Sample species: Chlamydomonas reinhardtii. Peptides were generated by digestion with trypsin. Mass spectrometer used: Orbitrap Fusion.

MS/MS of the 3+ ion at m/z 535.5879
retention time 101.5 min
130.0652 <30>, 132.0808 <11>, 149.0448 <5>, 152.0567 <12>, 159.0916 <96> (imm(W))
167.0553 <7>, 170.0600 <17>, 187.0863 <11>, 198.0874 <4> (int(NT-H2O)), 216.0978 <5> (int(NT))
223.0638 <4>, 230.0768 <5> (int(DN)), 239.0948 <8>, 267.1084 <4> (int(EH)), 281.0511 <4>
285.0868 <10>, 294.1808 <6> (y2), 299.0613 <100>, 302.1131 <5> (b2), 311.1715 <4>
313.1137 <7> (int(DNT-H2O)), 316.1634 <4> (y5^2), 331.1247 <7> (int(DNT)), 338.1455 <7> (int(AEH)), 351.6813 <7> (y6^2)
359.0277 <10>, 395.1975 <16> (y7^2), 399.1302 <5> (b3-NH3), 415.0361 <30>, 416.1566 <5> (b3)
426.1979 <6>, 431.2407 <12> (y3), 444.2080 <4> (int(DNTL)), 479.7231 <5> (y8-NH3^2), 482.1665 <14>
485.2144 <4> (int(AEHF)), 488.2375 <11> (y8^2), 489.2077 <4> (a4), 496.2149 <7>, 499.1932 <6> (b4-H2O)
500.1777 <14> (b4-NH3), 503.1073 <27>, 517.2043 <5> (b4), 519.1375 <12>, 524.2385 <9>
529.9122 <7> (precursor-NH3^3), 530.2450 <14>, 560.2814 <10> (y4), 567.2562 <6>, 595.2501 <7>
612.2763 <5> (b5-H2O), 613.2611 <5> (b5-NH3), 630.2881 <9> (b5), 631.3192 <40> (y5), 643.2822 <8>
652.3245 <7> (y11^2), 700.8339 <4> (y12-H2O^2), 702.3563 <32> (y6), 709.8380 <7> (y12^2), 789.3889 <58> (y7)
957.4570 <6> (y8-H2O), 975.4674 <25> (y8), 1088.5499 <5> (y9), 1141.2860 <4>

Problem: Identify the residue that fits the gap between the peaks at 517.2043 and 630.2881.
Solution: gap=113.0838; residue=leucine or isoleucine (L/I); residue mass=113.0841

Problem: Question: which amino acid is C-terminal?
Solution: Lysine, K.

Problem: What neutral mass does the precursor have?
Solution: 1603.742 Da, calculated as (m/z − 1.00728) × 3.

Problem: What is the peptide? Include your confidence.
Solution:
#1 WDNTLWSAAEHFK (firm)

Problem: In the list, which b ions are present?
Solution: b2, b3, b4 and b5.

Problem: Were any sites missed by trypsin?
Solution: It has none.

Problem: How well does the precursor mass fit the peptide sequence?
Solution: Calculated m/z 535.5879 implies an error of 0.0 ppm.